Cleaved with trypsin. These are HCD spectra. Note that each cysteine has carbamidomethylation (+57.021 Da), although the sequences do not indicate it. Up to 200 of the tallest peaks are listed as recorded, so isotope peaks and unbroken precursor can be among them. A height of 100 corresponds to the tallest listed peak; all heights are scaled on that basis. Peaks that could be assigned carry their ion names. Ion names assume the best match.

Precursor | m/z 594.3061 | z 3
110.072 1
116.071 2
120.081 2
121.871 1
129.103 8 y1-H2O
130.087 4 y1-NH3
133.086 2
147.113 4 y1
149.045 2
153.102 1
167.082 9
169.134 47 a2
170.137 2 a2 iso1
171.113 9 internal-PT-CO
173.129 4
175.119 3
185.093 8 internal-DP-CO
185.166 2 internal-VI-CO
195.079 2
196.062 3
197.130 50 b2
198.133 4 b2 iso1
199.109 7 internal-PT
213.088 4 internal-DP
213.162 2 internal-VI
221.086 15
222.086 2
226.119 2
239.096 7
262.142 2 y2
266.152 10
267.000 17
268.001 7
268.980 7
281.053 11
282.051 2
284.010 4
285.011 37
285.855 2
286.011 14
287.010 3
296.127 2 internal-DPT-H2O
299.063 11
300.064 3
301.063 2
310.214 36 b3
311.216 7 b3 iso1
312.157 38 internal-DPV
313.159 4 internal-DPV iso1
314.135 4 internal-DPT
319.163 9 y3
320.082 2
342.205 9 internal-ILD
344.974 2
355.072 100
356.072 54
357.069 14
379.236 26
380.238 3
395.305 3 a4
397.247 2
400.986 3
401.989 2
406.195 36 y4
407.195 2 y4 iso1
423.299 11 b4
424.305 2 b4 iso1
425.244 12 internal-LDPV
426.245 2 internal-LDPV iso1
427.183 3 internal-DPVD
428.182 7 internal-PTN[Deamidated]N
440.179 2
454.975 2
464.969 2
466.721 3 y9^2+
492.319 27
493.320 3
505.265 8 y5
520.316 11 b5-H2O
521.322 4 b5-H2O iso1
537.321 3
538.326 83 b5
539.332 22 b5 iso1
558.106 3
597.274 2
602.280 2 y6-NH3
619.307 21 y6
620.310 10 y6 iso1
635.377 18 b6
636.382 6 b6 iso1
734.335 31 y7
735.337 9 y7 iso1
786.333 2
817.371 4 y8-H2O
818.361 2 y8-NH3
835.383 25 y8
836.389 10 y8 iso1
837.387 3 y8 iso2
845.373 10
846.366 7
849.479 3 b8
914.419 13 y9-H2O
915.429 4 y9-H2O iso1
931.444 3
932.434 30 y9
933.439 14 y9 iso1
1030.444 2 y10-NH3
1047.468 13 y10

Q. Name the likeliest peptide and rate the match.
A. PVILDPVDPTN[Deamidated]NVSGDK
How sure: confident

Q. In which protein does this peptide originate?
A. 2'-5'-oligoadenylate synthase 2 (OAS2, P29728), residues 289 to 305.

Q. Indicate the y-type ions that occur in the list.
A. y1, y2, y3, y4, y5, y6, y7, y8, y9 and y10.

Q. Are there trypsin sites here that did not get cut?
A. None present.